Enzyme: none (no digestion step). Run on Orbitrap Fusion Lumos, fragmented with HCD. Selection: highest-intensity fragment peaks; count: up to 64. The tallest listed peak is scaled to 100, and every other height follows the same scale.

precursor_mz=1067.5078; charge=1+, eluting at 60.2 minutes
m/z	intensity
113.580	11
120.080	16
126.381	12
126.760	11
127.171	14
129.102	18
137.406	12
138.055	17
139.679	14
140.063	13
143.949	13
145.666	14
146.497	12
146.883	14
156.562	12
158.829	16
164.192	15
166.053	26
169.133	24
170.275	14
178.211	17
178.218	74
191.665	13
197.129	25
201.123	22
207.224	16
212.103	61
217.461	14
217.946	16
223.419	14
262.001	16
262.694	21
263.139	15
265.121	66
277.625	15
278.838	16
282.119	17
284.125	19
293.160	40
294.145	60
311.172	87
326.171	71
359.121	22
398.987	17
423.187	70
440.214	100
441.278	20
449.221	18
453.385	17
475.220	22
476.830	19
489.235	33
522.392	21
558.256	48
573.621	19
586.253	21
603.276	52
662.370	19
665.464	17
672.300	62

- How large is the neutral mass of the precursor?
  Multiplying (m/z − 1.00728) by 1 gives a neutral mass of 1066.501 Da.

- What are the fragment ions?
  166.053: y1
265.121: y2
212.103: b2
311.172: b3
440.214: b4
603.276: b5
201.123: y2-CH4SO
423.187: b4-NH3
586.253: b5-NH3
672.300: b6-H2O
326.171: int. PVE
489.235: int. PVEY

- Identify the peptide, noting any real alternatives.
  NPVEYSIVM(ox)
Assignment confidence: confident

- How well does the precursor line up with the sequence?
  m/z calculated: 1067.5078. Resulting error: 0.0 ppm.

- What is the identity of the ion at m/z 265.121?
  Identity of m/z 265.121: y2 - the last 2 residues (VM), charge 1+.

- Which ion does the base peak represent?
  Identity of m/z 440.214: b4 - the first 4 residues (NPVE), charge 1+.